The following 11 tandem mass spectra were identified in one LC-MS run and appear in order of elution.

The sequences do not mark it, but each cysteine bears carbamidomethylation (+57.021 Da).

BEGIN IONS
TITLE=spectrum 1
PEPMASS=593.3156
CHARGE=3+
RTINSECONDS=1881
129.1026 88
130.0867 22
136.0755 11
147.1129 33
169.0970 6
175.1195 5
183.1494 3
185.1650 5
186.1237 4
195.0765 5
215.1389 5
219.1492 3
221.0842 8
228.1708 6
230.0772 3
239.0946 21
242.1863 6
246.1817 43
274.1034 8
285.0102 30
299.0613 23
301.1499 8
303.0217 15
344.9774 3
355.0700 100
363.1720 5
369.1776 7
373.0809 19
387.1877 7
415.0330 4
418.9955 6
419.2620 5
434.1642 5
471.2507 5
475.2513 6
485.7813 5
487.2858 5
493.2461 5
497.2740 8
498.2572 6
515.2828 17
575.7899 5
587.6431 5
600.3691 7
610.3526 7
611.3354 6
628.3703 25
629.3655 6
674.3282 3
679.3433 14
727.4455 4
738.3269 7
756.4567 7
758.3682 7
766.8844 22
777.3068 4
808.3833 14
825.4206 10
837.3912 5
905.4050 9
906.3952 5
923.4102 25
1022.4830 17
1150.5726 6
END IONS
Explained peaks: y1 +K = 147.1129, y2 +V = 246.1817, y4 +ND = 475.2513, y6 +GF = 679.3433, y7 +E = 808.3833, y8 +D = 923.4102, y9 +V = 1022.4830, y10 +K = 1150.5726, y10(2+) = 575.7899, y15(2+) = 825.4206, b2 +KG = 186.1237, b3 +D = 301.1499, b5 +TI = 515.2828, b6 +I = 628.3703, b7 +K = 756.4567, b9(2+) +VD = 485.7813, b14(2+) = 766.8844, y1-18 = 129.1026, y1-17 = 130.0867, y2-18 = 228.1708, y8-18 = 905.4050, b2-17 = 169.0970, b5-18 = 497.2740, b5-17 = 498.2572, b6-18 = 610.3526, b6-17 = 611.3354, b8-18(2+) = 419.2620, b14-17(2+) = 758.3682, a5 = 487.2858, a6 = 600.3691, precursor-17(3+) = 587.6431, internal TI = 215.1389, internal ND = 230.0772, internal IK = 242.1863, internal GDT = 274.1034, internal GDTI = 387.1877, internal GFND = 434.1642
Top candidate: KGDTIIKVDEGFNDVK, probability 0.99
Error: -0.5 ppm | Order taken from the database: T4-I5, G11-F12, N13-D14

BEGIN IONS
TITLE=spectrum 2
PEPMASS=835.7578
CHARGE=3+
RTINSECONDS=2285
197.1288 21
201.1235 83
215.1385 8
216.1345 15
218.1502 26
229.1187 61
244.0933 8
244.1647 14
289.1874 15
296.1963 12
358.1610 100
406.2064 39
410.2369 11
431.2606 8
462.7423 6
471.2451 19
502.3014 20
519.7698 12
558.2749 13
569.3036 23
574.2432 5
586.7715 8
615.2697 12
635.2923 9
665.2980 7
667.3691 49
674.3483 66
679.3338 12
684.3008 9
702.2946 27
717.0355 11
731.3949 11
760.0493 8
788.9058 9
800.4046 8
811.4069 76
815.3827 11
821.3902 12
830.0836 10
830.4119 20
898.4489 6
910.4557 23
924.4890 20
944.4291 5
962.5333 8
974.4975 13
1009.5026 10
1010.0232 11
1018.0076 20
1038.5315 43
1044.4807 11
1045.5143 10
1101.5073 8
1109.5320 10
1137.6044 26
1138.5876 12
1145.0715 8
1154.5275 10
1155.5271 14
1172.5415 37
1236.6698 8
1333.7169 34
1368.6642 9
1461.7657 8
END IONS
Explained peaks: y2 +AK = 218.1502, y3 +A = 289.1874, y5 +AA = 431.2606, y5(2+) = 216.1345, y6 +A = 502.3014, y8 +GD = 674.3483, y9 +H = 811.4069, y9(2+) = 406.2064, y10 +L = 924.4890, y10(2+) = 462.7423, y11 +N = 1038.5315, y11(2+) = 519.7698, y12 +V = 1137.6044, y12(2+) = 569.3036, y13 +V = 1236.6698, y14 +P = 1333.7169, y14(2+) = 667.3691, y16 +GA = 1461.7657, y16(2+) = 731.3949, y17(2+) +D = 788.9058, y19(2+) +NE = 910.4557, y20(2+) +K = 974.4975, y21(2+) +S = 1018.0076, b2 +DI = 229.1187, b3 +E = 358.1610, b4 +I = 471.2451, b5 +S = 558.2749, b9 = 1044.4807, b10 +G = 1101.5073, b11 +A = 1172.5415, b11(2+) = 586.7715, b13 +PV = 1368.6642, y21-17(2+) = 1009.5026, b11-18 = 1154.5275, b11-17 = 1155.5271, a2 = 201.1235, precursor-17(3+) = 830.0836, internal PV = 197.1288, internal NE = 244.0933, internal PVV = 296.1963, internal PVVN = 410.2369, precursor-17(3+) isotope = 830.4119
Top candidate: DIEISKNEDGAPVVNLHGDAAAAAK, probability 0.99
Error: +0.3 ppm | Order taken from the database: D1-I2, N7-E8, G18-D19, A24-K25

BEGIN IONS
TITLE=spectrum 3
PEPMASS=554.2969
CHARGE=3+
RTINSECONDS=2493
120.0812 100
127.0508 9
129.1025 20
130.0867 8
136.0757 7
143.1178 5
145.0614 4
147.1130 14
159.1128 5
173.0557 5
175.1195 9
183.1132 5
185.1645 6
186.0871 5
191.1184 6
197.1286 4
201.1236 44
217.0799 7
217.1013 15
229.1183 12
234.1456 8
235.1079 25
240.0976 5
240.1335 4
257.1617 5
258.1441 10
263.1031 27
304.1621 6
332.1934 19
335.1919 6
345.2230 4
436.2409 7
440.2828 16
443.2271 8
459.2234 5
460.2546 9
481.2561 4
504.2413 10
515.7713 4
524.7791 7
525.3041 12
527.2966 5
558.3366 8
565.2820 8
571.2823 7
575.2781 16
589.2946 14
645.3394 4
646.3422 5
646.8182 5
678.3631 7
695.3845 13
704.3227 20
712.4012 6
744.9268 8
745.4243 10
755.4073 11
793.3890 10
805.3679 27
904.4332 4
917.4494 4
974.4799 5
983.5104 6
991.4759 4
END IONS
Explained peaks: y1 +K = 147.1130, y2 +S = 234.1456, y3 +T = 335.1919, y4 +T = 436.2409, y5 +E = 565.2820, y6 +L = 678.3631, y7 +D = 793.3890, y12(2+) = 695.3845, y13(2+) +V = 744.9268, b2 +GD = 173.0557, b5 +VVR = 527.2966, b7 +VE = 755.4073, b9 +ID = 983.5104, y1-18 = 129.1025, y1-17 = 130.0867, a2 = 145.0614, y13(2+) isotope = 745.4243
Top candidate: GDVVRVEIDLETTSK, probability 0.99
Error: +0.6 ppm | Order taken from the database: G1-D2, V4-R5, V6-E7
Apparently also in the isolation window: KANPFSISEIAAEER, 3+, precursor 554.62. Ions: y1 = 175.1195, y2 = 304.1621, y4 = 504.2413, y5 = 575.2781, b6 = 645.3394, y8 = 904.4332

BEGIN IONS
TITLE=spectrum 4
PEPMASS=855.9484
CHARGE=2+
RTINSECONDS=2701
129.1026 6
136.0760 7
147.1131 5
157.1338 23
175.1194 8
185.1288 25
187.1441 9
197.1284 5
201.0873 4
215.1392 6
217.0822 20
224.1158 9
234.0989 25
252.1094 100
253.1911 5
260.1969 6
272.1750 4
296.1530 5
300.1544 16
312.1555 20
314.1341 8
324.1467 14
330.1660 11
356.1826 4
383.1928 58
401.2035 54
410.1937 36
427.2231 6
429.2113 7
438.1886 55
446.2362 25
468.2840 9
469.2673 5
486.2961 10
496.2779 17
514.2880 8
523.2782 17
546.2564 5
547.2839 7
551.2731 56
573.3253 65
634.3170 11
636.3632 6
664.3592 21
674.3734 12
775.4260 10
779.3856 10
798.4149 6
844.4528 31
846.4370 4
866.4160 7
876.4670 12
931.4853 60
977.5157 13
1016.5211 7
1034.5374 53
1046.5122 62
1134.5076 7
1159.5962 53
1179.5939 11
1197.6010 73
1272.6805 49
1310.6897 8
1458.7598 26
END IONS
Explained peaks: y1 +K = 147.1131, y2 +L = 260.1969, y5 +PSE = 573.3253, y6 +T = 674.3734, y7 +T = 775.4260, y8 +T = 876.4670, y9 +T = 977.5157, y10 +G = 1034.5374, y11 +Y = 1197.6010, y12 +I = 1310.6897, b2 +AL = 185.1288, b3 +D = 300.1544, b4 +T = 401.2035, b5 +I = 514.2880, y1-18 = 129.1026, y10-18 = 1016.5211, y11-18 = 1179.5939, b4-18 = 383.1928, b5-18 = 496.2779, a2 = 157.1338, a5 = 486.2961, internal LDT-18 = 312.1555, internal PSE = 314.1341, internal LDT = 330.1660, Y immonium = 136.0760
Top candidate: ALDTIYGTTTTPSELK, probability 0.99
Error: +5.8 ppm | Order taken from the database: A1-L2, P12-E14

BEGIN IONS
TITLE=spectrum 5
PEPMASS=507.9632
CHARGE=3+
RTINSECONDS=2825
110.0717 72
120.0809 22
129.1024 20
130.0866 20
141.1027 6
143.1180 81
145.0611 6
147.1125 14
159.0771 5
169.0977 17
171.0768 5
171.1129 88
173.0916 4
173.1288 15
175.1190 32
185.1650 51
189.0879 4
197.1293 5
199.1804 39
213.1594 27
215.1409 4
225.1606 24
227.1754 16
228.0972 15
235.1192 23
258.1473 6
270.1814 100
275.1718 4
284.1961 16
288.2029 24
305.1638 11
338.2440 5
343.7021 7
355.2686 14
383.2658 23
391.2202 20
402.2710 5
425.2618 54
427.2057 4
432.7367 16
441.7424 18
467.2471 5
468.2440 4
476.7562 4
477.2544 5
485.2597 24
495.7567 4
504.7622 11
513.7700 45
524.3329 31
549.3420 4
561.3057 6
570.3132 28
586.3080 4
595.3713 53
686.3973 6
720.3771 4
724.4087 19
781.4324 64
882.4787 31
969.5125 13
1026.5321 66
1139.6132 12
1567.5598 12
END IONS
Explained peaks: y1 +R = 175.1190, y2 +L = 288.2029, y3 +H = 425.2618, y4 +V = 524.3329, y5 +A = 595.3713, y6 +E = 724.4087, y7 +G = 781.4324, y7(2+) = 391.2202, y8 +T = 882.4787, y8(2+) = 441.7424, y9 +S = 969.5125, y9(2+) = 485.2597, y10 +G = 1026.5321, y10(2+) = 513.7700, y11 +L = 1139.6132, y11(2+) = 570.3132, b2 +GL = 171.1129, b3 +V = 270.1814, b4 +I = 383.2658, y8-18(2+) = 432.7367, y10-18(2+) = 504.7622, y11-18(2+) = 561.3057, a2 = 143.1180, a4 = 355.2686, internal GS = 145.0611, internal TG = 159.0771, internal ST-18 = 171.0768, internal LV-28 = 185.1650, internal ST = 189.0879, internal IL-28 = 199.1804, internal LV = 213.1594, internal IL = 227.1754, internal LGS = 258.1473, internal ILG = 284.1961, H immonium = 110.0717
Top candidate: GLVILGSTGEAVHLR, probability 0.99
Error: +0.2 ppm | Order taken from the database: G1-L2

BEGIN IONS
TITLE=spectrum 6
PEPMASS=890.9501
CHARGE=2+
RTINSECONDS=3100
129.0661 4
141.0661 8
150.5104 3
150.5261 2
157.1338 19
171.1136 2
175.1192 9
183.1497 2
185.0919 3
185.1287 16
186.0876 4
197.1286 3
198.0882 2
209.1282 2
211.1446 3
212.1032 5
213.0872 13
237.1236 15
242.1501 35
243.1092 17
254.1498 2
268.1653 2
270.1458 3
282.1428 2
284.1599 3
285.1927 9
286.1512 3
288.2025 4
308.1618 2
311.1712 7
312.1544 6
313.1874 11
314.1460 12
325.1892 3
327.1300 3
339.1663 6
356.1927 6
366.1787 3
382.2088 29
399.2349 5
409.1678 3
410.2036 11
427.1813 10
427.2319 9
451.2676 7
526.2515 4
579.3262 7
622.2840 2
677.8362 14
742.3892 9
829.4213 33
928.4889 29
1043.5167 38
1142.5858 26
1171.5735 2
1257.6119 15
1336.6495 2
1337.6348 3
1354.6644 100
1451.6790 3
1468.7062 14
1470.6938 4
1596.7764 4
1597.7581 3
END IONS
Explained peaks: y1 +R = 175.1192, y2 +L = 288.2025, y3 +Y = 451.2676, y4 +Q = 579.3262, y5 +Y = 742.3892, y6 +S = 829.4213, y7 +V = 928.4889, y8 +D = 1043.5167, y9 +V = 1142.5858, y10 +D = 1257.6119, y11 +P = 1354.6644, y11(2+) = 677.8362, y12 +N = 1468.7062, y14 +GA = 1596.7764, b2 +AL = 185.1287, b3 +G = 242.1501, b4 +A = 313.1874, b5 +N = 427.2319, y11-18 = 1336.6495, y11-17 = 1337.6348, y12-17 = 1451.6790, b5-17 = 410.2036, b7-17 = 622.2840, a2 = 157.1338, a4 = 285.1927, a5 = 399.2349, internal GA = 129.0661, internal LG = 171.1136, internal PD-28 = 185.0919, internal AN = 186.0876, internal NP = 212.1032, internal PD = 213.0872, internal GAN = 243.1092, internal PDV = 312.1544, internal NPD = 327.1300, internal LGAN = 356.1927, internal PDVD = 427.1813, internal PDVDV = 526.2515
Top candidate: ALGANPDVDVSYQYLR, probability 0.99
Error: +3.6 ppm | Order taken from the database: A1-L2

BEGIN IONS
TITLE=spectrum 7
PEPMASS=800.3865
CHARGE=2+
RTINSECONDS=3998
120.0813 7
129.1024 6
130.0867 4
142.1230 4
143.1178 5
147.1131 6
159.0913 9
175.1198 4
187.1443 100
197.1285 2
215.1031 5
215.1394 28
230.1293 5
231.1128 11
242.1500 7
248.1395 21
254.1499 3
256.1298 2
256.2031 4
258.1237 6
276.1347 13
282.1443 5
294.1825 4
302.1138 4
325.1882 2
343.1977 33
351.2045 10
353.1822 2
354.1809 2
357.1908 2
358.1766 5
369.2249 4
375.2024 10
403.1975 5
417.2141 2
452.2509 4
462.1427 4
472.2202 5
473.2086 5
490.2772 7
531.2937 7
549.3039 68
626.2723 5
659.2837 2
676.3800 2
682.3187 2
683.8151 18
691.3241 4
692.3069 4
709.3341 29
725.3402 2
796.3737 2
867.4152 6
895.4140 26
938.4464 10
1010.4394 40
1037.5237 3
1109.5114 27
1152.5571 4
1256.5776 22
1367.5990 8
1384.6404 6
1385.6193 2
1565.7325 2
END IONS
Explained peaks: y1 +K = 147.1131, y2 +F = 294.1825, y3 +G = 351.2045, y4 +T = 452.2509, y5 +P = 549.3039, y6 +C = 709.3341, y7 +W = 895.4140, y8 +D = 1010.4394, y9 +V = 1109.5114, y10 +F = 1256.5776, y11 +Q = 1384.6404, b2 +TI = 215.1394, b3 +Q = 343.1977, y1-18 = 129.1024, y1-17 = 130.0867, y5-18 = 531.2937, y6-18 = 691.3241, y6-17 = 692.3069, y11-17 = 1367.5990, y11-18(2+) = 683.8151, b2-18 = 197.1285, b3-18 = 325.1882, a2 = 187.1443, internal VD = 215.1031, internal IQ = 242.1500, internal QF-28 = 248.1395, internal PTG = 256.1298, internal QF = 276.1347, internal DW = 302.1138, internal QFV = 375.2024, internal PTGF = 403.1975, internal DWC = 462.1427, F immonium = 120.0813, W immonium = 159.0913
Top candidate: TIQFVDWCPTGFK isolated at M+1, probability 0.90
Order taken from the database: T1-I2

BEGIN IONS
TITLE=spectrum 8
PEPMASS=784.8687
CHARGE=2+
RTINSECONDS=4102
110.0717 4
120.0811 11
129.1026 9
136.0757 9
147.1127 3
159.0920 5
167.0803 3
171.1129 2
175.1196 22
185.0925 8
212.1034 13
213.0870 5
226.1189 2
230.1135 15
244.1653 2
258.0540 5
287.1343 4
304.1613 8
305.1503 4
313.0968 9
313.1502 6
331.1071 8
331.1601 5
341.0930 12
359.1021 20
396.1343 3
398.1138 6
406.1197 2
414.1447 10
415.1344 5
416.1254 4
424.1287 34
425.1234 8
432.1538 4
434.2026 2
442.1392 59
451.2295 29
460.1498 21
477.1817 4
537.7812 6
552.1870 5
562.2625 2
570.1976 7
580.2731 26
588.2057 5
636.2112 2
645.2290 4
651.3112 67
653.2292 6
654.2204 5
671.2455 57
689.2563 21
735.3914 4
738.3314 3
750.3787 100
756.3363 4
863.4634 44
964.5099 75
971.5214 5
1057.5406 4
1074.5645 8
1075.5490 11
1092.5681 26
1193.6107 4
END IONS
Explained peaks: y1 +R = 175.1196, y2 +E = 304.1613, y3 +F = 451.2295, y4 +E = 580.2731, y5 +A = 651.3112, y6 +V = 750.3787, y7 +I = 863.4634, y8 +T = 964.5099, y9 +Q = 1092.5681, y10 +T = 1193.6107, b4 = 477.1817, y2-17 = 287.1343, y3-17 = 434.2026, y4-18 = 562.2625, y9-18 = 1074.5645, y9-17 = 1075.5490, y9-18(2+) = 537.7812, b2-17 = 258.0540, b3-17 = 359.1021, b4-17 = 460.1498, b5-17 = 588.2057, b6-17 = 689.2563, internal VA = 171.1129, internal TQ-18 = 212.1034, internal TQ = 230.1135, internal TTQ-18 = 313.1502, internal TTQ = 331.1601, F immonium = 120.0811
Top candidate: CNTTQTIVAEFER, probability 0.99
Error: -4.6 ppm | Order taken from the database: C1-T3

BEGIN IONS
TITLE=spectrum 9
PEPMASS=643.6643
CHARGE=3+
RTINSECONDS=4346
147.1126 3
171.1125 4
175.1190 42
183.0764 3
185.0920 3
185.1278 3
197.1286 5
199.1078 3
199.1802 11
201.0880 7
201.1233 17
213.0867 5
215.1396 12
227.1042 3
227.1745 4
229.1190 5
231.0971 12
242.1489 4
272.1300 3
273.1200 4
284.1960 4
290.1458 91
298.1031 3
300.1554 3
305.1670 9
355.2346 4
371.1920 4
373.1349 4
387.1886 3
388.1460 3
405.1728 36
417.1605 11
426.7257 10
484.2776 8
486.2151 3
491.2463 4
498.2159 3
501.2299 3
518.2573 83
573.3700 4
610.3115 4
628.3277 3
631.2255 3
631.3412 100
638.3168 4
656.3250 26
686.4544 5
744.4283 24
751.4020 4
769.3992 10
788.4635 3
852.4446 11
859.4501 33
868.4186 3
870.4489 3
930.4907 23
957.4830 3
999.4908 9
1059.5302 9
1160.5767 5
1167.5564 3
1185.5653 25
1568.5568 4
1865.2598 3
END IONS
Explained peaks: y1 +R = 175.1190, y2 +D = 290.1458, y3 +D = 405.1728, y4 +L = 518.2573, y5 +I = 631.3412, y6 +I = 744.4283, y7 +D = 859.4501, y8 +A = 930.4907, y9 +E = 1059.5302, y10 +T = 1160.5767, b2 +IG = 171.1125, b3 +L = 284.1960, b4 +A = 355.2346, b5 +E = 484.2776, b7 +GD = 656.3250, b9 +IT = 870.4489, b10 +E = 999.4908, b12 +AD = 1185.5653, y2-17 = 273.1200, y3-17 = 388.1460, y4-17 = 501.2299, y11-18(2+) = 628.3277, b7-18 = 638.3168, b8-18 = 751.4020, b9-18 = 852.4446, b12-18 = 1167.5564, internal AE-18 = 183.0764, internal LA = 185.1278, internal IT-18 = 197.1286, internal II-28 = 199.1802, internal AE = 201.0880, internal DI-28 = 201.1233, internal TE-18 = 213.0867, internal IT = 215.1396, internal II = 227.1745, internal DI = 229.1190, internal TE = 231.0971, internal GLA = 242.1489, internal ADI = 300.1554, internal GLAE = 371.1920, internal AEGD = 373.1349, internal GDIT = 387.1886, internal TEAD = 417.1605
Top candidate: IGLAEGDITEADIILDDR, probability 0.99
Error: -1.4 ppm | Order taken from the database: I1-G2, G6-D7

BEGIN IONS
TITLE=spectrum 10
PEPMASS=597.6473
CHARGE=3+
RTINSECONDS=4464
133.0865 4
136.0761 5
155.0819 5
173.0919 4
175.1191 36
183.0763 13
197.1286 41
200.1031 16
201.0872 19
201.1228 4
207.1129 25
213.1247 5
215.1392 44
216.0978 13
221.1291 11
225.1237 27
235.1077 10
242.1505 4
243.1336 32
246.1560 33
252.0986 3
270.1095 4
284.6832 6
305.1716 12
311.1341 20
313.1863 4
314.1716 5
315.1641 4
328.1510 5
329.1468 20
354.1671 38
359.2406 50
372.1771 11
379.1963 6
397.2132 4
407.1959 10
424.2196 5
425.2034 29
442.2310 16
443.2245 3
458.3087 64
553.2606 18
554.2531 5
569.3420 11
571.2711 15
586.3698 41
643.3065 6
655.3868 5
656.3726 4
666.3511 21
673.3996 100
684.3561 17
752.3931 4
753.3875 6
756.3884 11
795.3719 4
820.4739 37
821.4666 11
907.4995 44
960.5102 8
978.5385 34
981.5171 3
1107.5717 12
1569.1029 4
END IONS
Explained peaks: y1 +R = 175.1191, y2 +A = 246.1560, y3 +L = 359.2406, y4 +V = 458.3087, y5 +Q = 586.3698, y6 +S = 673.3996, y7 +F = 820.4739, y8 +S = 907.4995, y9 +A = 978.5385, y10 +E = 1107.5717, b2 +EL = 243.1336, b3 +E = 372.1771, b5 +AQ = 571.2711, b6 +L = 684.3561, y5-17 = 569.3420, y6-18 = 655.3868, y6-17 = 656.3726, b2-18 = 225.1237, b3-18 = 354.1671, b4-18 = 425.2034, b5-18 = 553.2606, b6-18 = 666.3511, a2 = 215.1392, internal EA-28 = 173.0919, internal EA-18 = 183.0763, internal AQ = 200.1031, internal EA = 201.0872, internal SF-28 = 207.1129, internal SQ = 216.0978, internal SF = 235.1077, internal QL = 242.1505, internal EAQ-18 = 311.1341, internal AQL = 313.1863, internal LEA = 314.1716, internal SQV = 315.1641, internal EAQ = 329.1468, internal LEAQ = 442.2310
Top candidate: ELEAQLEASFSQVLAR, probability 0.99
Error: -0.5 ppm | Order taken from the database: E1-L2, A4-Q5

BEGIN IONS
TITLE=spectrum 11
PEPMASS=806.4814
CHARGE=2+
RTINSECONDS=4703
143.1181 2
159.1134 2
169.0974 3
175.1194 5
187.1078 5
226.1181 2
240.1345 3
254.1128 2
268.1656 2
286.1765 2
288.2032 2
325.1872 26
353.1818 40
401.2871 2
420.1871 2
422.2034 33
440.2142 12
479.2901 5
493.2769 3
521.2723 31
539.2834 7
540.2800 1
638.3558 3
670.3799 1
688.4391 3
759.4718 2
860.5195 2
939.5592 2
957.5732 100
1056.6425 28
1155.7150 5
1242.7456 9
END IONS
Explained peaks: y1 +R = 175.1194, y2 +I = 288.2032, y3 +I = 401.2871, y6 +SSL = 688.4391, y7 +A = 759.4718, y8 +T = 860.5195, y9 +P = 957.5732, y9(2+) = 479.2901, y10 +V = 1056.6425, y11 +V = 1155.7150, y12 +S = 1242.7456, y9-18 = 939.5592, b3-17 = 254.1128, b4-17 = 353.1818, b5-17 = 440.2142, b6-17 = 539.2834, b7-17 = 638.3558, internal VS-28 = 159.1134, internal VS-18 = 169.0974, internal VS = 187.1078, internal VSV-18 = 268.1656, internal VSV = 286.1765
Top candidate: QAAVSVVPTASSLIIR, probability 0.99
Error: +7.9 ppm | Order taken from the database: Q1-V4, S11-L13

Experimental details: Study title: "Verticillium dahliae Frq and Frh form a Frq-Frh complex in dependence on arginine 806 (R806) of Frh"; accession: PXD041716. Sample species: Verticillium dahliae JR2. Proteolysis was carried out with trypsin. Recorded with HCD fragmentation (instrument: Q Exactive HF).